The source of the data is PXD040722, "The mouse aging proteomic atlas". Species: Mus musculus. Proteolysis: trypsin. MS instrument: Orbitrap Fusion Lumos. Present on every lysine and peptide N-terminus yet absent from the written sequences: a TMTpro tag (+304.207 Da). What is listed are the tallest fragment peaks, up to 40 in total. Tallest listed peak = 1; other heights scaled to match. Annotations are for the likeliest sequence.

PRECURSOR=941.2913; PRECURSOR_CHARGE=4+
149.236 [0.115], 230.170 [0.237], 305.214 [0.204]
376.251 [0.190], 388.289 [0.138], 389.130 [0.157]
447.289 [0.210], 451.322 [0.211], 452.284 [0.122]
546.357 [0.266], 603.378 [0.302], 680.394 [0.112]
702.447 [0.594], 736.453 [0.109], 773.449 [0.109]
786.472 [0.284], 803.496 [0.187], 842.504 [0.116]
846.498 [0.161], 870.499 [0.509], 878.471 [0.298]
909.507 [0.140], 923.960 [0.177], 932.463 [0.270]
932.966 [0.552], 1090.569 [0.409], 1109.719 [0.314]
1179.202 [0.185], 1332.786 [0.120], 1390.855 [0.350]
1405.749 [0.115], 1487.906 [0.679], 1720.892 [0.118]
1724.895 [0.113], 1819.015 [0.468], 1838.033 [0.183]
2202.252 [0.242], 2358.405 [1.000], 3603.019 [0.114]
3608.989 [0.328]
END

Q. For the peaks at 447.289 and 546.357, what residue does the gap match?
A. Peak-to-peak difference 99.068; matches valine (V), residue mass 99.068.

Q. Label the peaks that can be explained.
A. 305.214 cleaved tag | 376.251 b1+ | 389.130 int. TGN[Deamidated]D | 447.289 b2+ | 451.322 y1+ | 546.357 b3+ | 603.378 b4+ | 702.447 b5+ | 773.449 int. PNKE | 786.472 y13+++ | 803.496 b6+ | 842.504 b7-H2O+ | 870.499 int. PPNKE | 1090.569 b9+ | 1109.719 y4+ | 1179.202 y13++ | 1390.855 y7+ | 1405.749 b12+ | 1487.906 y8+

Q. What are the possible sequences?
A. {"AAVGVTGN[Deamidated]DITTPPNKEPPPSPEKK": "95%"}

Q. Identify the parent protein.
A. Microtubule-associated protein 4 (Map4, P27546), residues 647 to 671.

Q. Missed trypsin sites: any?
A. 2; cleavage was missed after K16 and K24.

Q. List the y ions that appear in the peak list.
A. y1, y4, y7, y8 and y13.

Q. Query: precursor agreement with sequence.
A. Calculated m/z: 941.2912; error: +0.1 ppm.